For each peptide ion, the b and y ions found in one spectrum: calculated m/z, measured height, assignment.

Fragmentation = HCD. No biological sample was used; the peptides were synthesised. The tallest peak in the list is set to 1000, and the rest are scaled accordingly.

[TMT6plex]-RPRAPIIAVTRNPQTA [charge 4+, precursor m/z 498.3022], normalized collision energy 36
191.103,460 <y2> / 193.639,20 <b1++>
237.492,20 <b4+++> / 269.843,120 <b5+++>
307.538,240 <b6+++> / 320.216,130 <b3++>
345.233,330 <b7+++> / 355.735,90 <b4++>
368.912,270 <b8+++> / 386.271,70 <b1>
404.261,100 <b5++> / 416.214,30 <y4>
460.803,1000 <b6++> / 487.651,430 <b11+++>
517.345,650 <b7++> / 525.665,900 <b12+++>
552.864,740 <b8++> / 558.016,370 <b13+++>
600.702,440 <b14+++> / 602.398,140 <b9++>
652.922,70 <b10++> / 686.358,40 <y6>
710.462,40 <b4> / 730.972,30 <b11++>
787.406,160 <y7> / 836.520,20 <b13++>
886.474,50 <y8> / 957.511,70 <y9>

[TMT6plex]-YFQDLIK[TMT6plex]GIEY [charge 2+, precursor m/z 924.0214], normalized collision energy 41
393.234,310 <b1> / 540.302,160 <b2>
668.361,130 <b3> / 683.910,80 <b7++>
712.421,150 <b8++> / 768.963,40 <b9++>
783.387,1000 <b4> / 838.487,180 <y5>
896.472,380 <b5> / 951.571,70 <y6>
1009.556,170 <b6> / 1064.655,50 <y7>
1179.682,30 <y8> / 1454.809,50 <y10>

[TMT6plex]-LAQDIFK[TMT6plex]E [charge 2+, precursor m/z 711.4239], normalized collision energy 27
343.254,600 <b1> / 414.291,320 <b2>
505.318,190 <y2> / 542.350,180 <b3>
637.897,1000 <b7++> / 652.387,240 <y3>
657.377,940 <b4> / 765.471,800 <y4>
770.461,170 <b5> / 880.498,170 <y5>
917.529,90 <b6> / 1008.556,210 <y6>
1079.593,370 <y7>

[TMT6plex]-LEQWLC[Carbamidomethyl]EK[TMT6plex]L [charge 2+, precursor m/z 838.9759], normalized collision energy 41
343.254,710 <b1> / 472.297,1000 <b2>
489.360,420 <y2> / 600.355,970 <b3>
618.402,210 <y3> / 773.429,40 <b8++>
778.433,470 <y4> / 786.435,470 <b4>
891.517,260 <y5> / 899.519,250 <b5>
1059.549,100 <b6> / 1077.596,140 <y6>
1188.592,120 <b7> / 1205.655,100 <y7>
1334.698,70 <y8>

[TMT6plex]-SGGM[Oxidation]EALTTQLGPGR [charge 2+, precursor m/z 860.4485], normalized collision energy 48
175.119,1000 <y1> / 232.140,78 <y2>
317.202,750 <b1> / 329.193,453 <y3>
374.224,312 <b2> / 386.215,859 <y4>
431.245,875 <b3> / 499.299,438 <y5>
578.281,94 <b4> / 627.357,281 <y6>
707.323,188 <b5> / 728.405,406 <y7>
778.360,141 <b6> / 829.453,156 <y8>
942.537,78 <y9> / 1013.574,203 <y10>
1142.616,94 <y11>

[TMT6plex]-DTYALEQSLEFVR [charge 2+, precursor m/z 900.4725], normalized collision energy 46
175.119,780 <y1> / 274.187,110 <y2>
345.197,800 <b1> / 421.256,280 <y3>
446.245,490 <b2> / 550.298,60 <y4>
609.308,640 <b3> / 663.382,50 <y5>
680.345,1000 <b4> / 750.414,50 <y6>
793.429,420 <b5> / 878.473,80 <y7>
922.472,250 <b6> / 1007.516,30 <y8>
1050.531,60 <b7> / 1120.600,40 <y9>
1137.562,30 <b8> / 1191.637,30 <y10>
1354.700,10 <y11> / 1455.748,30 <y12>

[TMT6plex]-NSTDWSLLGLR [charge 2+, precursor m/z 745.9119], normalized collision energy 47
175.119,820 <y1> / 288.203,80 <y2>
344.213,340 <b1> / 345.224,150 <y3>
431.245,150 <b2> / 458.309,120 <y4>
532.293,120 <b3> / 571.393,70 <y5>
647.320,1000 <b4> / 658.425,90 <y6>
833.399,160 <b5> / 844.504,390 <y7>
920.431,240 <b6> / 959.531,20 <y8>
1033.515,50 <b7> / 1060.579,20 <y9>

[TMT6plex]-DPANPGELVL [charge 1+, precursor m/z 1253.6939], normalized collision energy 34
345.197,810 <b1> / 442.250,90 <b2>
513.287,270 <b3> / 530.318,30 <y5>
627.330,1000 <b4> / 724.383,70 <b5>
781.404,90 <b6> / 909.504,50 <y9>
910.447,440 <b7> / 1023.531,300 <b8>
1122.599,160 <b9>

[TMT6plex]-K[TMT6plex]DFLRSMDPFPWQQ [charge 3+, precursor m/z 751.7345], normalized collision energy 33
147.076,160 <y1> / 275.135,100 <y2>
351.731,90 <b2++> / 461.214,30 <y3>
558.267,180 <y4> / 668.894,40 <b7++>
702.455,70 <b2> / 726.408,1000 <b8++>
774.934,110 <b9++> / 802.388,30 <y6>
848.468,870 <b10++> / 896.995,100 <b11++>
990.034,280 <b12++> / 1054.064,70 <b13++>
1451.808,30 <b8>

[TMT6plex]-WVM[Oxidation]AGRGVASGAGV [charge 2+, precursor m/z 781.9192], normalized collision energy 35
118.086,62 <y1> / 175.108,238 <y2>
246.145,62 <y3> / 303.166,38 <y4>
390.198,75 <y5> / 416.250,1000 <b1>
461.235,62 <y6> / 502.271,12 <b7++>
515.318,475 <b2> / 551.805,38 <b8++>
587.324,38 <b9++> / 617.325,38 <y8>
630.840,50 <b10++> / 659.350,88 <b11++>
662.353,75 <b3> / 694.869,100 <b12++>
723.380,100 <b13++> / 733.390,50 <b4>
773.426,112 <y9> / 790.412,25 <b5>
830.448,112 <y10> / 901.485,188 <y11>
1048.520,50 <y12> / 1147.589,75 <y13>

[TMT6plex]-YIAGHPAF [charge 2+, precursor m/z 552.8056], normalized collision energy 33
166.086,40 <y1> / 237.123,140 <y2>
334.176,1000 <y3> / 386.221,920 <b5++>
393.234,120 <b1> / 434.748,230 <b6++>
470.266,480 <b7++> / 471.235,10 <y4>
506.318,140 <b2> / 528.257,10 <y5>
577.355,150 <b3> / 599.294,10 <y6>
634.376,910 <b4> / 771.435,940 <b5>

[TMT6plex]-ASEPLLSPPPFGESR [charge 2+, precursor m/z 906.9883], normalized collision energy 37
175.119,180 <y1> / 262.151,310 <y2>
301.207,400 <b1> / 388.239,410 <b2>
391.194,20 <y3> / 395.198,20 <y7++>
443.725,30 <y8++> / 448.215,60 <y4>
517.282,1000 <b3> / 595.283,30 <y5>
614.335,200 <b4> / 692.336,120 <y6>
727.419,500 <b5> / 789.389,190 <y7>
840.503,340 <b6> / 886.442,800 <y8>
927.535,350 <b7> / 973.474,400 <y9>
1024.588,20 <b8> / 1086.558,190 <y10>
1199.642,60 <y11> / 1296.695,670 <y12>
1425.737,60 <y13> / 1512.769,140 <y14>
1638.858,50 <b14>

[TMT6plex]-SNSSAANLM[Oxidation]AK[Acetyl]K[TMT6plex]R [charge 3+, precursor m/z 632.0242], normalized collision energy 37
175.119,1000 <y1> / 266.692,80 <y2++>
317.202,350 <b1> / 351.745,160 <y3++>
387.263,420 <y4++> / 431.245,210 <b2>
518.277,250 <b3> / 532.377,70 <y2>
574.345,40 <y7++> / 645.382,40 <y9++>
676.346,650 <b5> / 688.898,40 <y10++>
702.482,70 <y3> / 732.414,60 <y11++>
747.383,560 <b6> / 789.435,80 <y12++>
860.477,160 <b12++> / 861.426,870 <b7>
920.555,40 <y5> / 974.510,160 <b8>